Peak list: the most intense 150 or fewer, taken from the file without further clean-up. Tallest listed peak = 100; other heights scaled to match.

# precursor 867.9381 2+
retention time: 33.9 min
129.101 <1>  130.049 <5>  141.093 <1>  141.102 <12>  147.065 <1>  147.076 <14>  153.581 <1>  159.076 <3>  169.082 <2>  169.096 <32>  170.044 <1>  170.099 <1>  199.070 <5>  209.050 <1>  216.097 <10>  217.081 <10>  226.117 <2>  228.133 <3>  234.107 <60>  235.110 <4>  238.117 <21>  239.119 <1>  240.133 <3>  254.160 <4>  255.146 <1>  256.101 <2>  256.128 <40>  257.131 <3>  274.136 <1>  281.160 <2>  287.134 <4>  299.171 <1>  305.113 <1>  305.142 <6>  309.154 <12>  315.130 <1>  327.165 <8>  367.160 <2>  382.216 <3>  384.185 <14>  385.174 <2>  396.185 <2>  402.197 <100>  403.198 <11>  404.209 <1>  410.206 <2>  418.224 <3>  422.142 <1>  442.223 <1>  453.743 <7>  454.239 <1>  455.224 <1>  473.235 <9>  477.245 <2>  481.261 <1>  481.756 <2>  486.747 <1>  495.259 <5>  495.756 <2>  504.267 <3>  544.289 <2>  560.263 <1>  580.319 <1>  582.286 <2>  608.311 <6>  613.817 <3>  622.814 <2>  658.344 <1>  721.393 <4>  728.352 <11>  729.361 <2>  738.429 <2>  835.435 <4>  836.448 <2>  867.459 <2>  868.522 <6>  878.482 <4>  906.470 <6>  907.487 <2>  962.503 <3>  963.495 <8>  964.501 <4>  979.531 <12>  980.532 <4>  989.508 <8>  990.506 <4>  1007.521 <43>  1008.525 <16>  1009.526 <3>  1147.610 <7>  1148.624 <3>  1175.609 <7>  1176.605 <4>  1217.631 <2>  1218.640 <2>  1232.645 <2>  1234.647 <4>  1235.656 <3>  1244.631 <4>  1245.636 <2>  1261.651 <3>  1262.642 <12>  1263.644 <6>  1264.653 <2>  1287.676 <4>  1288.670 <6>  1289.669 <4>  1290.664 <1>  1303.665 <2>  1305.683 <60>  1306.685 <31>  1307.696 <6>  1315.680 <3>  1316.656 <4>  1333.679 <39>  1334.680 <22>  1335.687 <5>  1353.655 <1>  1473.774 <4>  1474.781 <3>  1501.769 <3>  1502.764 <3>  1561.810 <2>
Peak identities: y4 402.20 | a13 1305.68 | y2 234.11 | b9 1007.52 | PAS internal 256.13 | b13 1333.68 | PA internal 169.10 | a13 M+1 1306.69 | b13 M+1 1334.68 | PAS-H2O internal 238.12 | b9 M+1 1008.53 | y4-H2O 384.19 | y1 147.08 | b12 1262.64 | PA-CO internal 141.10 | a9 979.53 | y8 728.35 | y4 M+1 403.20 | y2-H2O 216.10 | y2-NH3 217.08 | y5 473.24 | PASA internal 327.17 | b9-H2O 989.51 | b11 1175.61 | b8++ 453.74 | a11 1147.61 | b5 608.31 | b12 M+1 1263.64 | y3 305.14 | b8 906.47 | a13 M+2 1307.70 | y1-NH3 130.05 | b9-H2O++ 495.26 | b13 M+2 1335.69 | a9 M+1 980.53 | b11 M+1 1176.61 | a12 1234.65 | a15 1473.77 | b2 254.16 | b6 721.39 | b9-H2O M+1 990.51 | b7 835.44 | a8 878.48 | y3-H2O 287.13 | b13-NH3 1316.66 | y2 M+1 235.11 | b12-H2O 1244.63 | b9++ 504.27 | a12 M+1 1235.66 | b15 1501.77 | b3 382.22 | APA internal 240.13 | b9 M+2 1009.53 | IN internal 228.13 | b13-H2O 1315.68 | b15 M+1 1502.76 | PAS internal M+1 257.13 | AS internal 159.08 | a15 M+1 1474.78 | y8 M+1 729.36 | b9-H2O++ M+1 495.76 | b12-H2O M+1 1245.64 | b12-H2O++ 622.81 | b12 M+2 1264.65 | y4-NH3 385.17 | PQ internal 226.12 | y5-H2O 455.22 | b13-H2O++ 658.34 | a5 580.32 | y6 560.26 | PA internal M+1 170.10 | PAS-H2O internal M+1 239.12 | y14 1353.66 | INA internal 299.17
First choice: RPQPEINATPASAPASQ
Reliability: 99%
PTMs: none; Chemical formula: C73H119N23O26; Calculated monoisotopic mass: 1733.8697 Da; Error: -4.6 ppm; Bonds covered: 13 of 16; Protein's organism: Nitrospira moscoviensis; Observed mass: 1733.862 Da; Order not fixed by the main ion series: R1-P2, P4-E5, P10-A11

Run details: The sample analysed here came from Nitrospira moscoviensis. Recorded for this sample: run type: fraction series; strain: M-1; genome: NZ_CP011801.1; material: cells; medium: NOB mineral salts medium with nitrite; setting: membrane bioreactor, steady state; extract: soluble protein fraction, high pH reversed-phase fractionated; fraction: high pH fraction 3. The digesting enzyme was trypsin. Recorded on Q Exactive.